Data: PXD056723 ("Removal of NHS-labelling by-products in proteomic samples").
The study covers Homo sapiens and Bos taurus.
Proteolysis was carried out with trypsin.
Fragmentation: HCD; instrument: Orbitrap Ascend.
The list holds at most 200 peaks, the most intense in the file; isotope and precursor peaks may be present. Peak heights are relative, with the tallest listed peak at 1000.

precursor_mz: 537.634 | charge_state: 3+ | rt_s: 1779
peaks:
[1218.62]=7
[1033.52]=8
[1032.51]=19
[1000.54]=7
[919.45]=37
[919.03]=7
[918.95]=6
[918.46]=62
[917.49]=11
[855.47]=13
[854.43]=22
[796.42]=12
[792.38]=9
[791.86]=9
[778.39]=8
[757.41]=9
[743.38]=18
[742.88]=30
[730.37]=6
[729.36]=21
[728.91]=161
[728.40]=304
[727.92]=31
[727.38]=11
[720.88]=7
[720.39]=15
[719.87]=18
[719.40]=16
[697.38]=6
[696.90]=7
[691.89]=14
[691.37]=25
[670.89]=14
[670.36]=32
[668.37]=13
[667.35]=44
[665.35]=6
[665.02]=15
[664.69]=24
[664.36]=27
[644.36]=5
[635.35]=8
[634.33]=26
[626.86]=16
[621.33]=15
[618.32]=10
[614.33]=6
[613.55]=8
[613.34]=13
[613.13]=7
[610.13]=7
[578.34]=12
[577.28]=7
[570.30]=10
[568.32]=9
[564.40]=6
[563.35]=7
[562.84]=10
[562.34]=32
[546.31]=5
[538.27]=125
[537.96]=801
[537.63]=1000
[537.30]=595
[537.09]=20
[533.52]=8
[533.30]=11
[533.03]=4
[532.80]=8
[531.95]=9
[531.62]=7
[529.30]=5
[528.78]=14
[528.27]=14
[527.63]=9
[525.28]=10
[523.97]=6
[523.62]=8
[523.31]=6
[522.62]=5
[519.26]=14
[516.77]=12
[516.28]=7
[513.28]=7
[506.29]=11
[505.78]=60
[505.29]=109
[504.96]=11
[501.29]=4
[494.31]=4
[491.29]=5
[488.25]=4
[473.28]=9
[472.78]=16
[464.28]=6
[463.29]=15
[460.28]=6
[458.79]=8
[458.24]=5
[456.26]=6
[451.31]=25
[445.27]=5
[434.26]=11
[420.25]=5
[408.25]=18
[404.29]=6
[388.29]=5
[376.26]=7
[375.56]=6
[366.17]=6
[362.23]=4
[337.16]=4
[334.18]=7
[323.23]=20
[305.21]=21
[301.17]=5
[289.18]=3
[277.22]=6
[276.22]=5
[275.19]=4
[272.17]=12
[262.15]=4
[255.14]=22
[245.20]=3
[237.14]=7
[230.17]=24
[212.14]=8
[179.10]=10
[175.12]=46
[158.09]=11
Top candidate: [TMTpro]-ASVPREPGGPSPR [99%]
Modified residues: a TMTpro tag on the N-terminus
Calculated mass: 1609.8861 Da
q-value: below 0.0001
Source protein: Phosphoribosylformylglycinamidine synthase (PFAS, O15067)
Location: 1052-1064
Species: Homo sapiens
Precursor neutral mass: 1609.880 Da
Residues the ladder does not order: P4-R5
Annotated peaks: 175.12 y1, 667.35 y7, 670.36 b11++, 255.14 y2-NH3, 305.21 whole tag, 1032.51 y10-NH3, 408.25 b5++, 626.86 b10++, 472.78 b6++, 463.29 b2, 578.34 b9++, 272.17 y2, 516.77 y10-NH3++, 158.09 y1-NH3, 525.28 y10++, 618.32 y12++, 570.30 y6, 473.28 b6++ 13C, 531.95 p-NH3+++, 778.39 y8-H2O, 1033.52 y10-NH3 13C, 334.18 y7++, 1218.62 y12-NH3, 376.26 b1, 531.62 p-H2O+++, 513.28 y5, 516.28 y10-H2O++, 456.26 y4, 445.27 b2-H2O